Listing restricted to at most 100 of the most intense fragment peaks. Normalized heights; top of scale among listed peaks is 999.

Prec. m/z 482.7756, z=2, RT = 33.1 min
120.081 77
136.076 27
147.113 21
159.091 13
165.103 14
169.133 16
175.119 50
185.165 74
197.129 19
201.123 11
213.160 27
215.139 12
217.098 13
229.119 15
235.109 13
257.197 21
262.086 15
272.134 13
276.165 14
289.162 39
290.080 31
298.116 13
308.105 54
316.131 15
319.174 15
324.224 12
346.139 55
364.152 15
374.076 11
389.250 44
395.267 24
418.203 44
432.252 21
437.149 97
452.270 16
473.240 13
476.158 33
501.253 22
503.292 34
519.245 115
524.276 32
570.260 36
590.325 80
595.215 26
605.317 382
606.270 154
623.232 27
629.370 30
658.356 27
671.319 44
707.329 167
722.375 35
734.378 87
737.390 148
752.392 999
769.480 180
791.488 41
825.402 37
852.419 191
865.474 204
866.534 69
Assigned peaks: 175.12 = y1; 276.17 = y2; 389.25 = y3; 605.32 = y5; 752.39 = y6; 865.47 = y7; 213.16 = b2; 734.38 = y6-H2O; 185.17 = a2; 197.13 = internal IT-H2O; 215.14 = internal IT; 217.10 = internal FS-H2O; 235.11 = internal FS; 346.14 = internal FSE-H2O; 364.15 = internal FSE; 120.08 = immonium F
Plausible peptides:
* VLFSEITR (near certain, 99%)
Calculated mass: 963.5389 Da; Mass error: -2.4 ppm; Organism: Chlamydomonas reinhardtii; Measured neutral mass: 963.537 Da

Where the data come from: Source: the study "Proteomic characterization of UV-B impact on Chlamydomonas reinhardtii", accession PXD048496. Taxon: Chlamydomonas reinhardtii. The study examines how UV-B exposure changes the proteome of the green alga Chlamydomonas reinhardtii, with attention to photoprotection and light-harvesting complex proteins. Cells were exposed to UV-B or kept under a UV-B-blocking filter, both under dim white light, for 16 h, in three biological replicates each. Digestion enzyme: trypsin. Analysis was carried out on Q Exactive HF.